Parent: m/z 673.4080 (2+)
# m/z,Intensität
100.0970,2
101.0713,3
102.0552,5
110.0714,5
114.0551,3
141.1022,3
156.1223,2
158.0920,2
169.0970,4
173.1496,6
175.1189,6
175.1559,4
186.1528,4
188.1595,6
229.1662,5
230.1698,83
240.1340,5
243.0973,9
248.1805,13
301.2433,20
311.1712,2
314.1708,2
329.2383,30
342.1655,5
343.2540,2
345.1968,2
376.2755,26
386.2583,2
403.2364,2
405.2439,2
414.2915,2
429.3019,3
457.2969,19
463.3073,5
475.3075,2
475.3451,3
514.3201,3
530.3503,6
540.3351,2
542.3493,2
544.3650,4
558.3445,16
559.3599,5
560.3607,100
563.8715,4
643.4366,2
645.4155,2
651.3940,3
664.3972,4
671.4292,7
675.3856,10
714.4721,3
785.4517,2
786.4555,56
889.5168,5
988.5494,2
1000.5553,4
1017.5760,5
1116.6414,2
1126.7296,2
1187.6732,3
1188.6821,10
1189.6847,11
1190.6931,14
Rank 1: [+229.1629]-VQTIDPSK[+229.1629] (very strong, 99%)
PTMs: a TMT 6/10/11-plex tag on the N-terminus and a TMT 6/10/11-plex tag on K8
Monoisotopic mass: 1344.8019 Da
Precursor error: -0.3 ppm
Intensity explained: 70%
Backbone bonds with an ion: 7 of 7
Protein: Desmoplakin a (DSP, I3JTG4)
Order taken from the database: none
Annotation: 560.3607 is y3; 230.1698 is cleaved tag; 786.4555 is b5; 329.2383 is b1; 376.2755 is y1; 301.2433 is a1; 457.2969 is b2; 558.3445 is b3; 675.3856 is y4; 671.4292 is b4; 530.3503 is a3; 463.3073 is y2; 889.5168 is y6; 1017.5760 is y7; 1000.5553 is y7-NH3; 664.3972 is parent-H2O^2; 429.3019 is a2; 101.0713 is immonium Q; 643.4366 is a4; 542.3493 is y3-H2O; 540.3351 is b3-H2O

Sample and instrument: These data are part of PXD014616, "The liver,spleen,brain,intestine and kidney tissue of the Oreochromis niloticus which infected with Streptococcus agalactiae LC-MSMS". Sample from Oreochromis niloticus niloticus. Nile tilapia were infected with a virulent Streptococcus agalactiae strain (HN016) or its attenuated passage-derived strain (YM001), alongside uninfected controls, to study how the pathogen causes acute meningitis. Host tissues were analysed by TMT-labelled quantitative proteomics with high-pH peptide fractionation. Recorded for this sample: fraction: 10. Proteolysis was carried out with trypsin. Instrument: Q Exactive, HCD.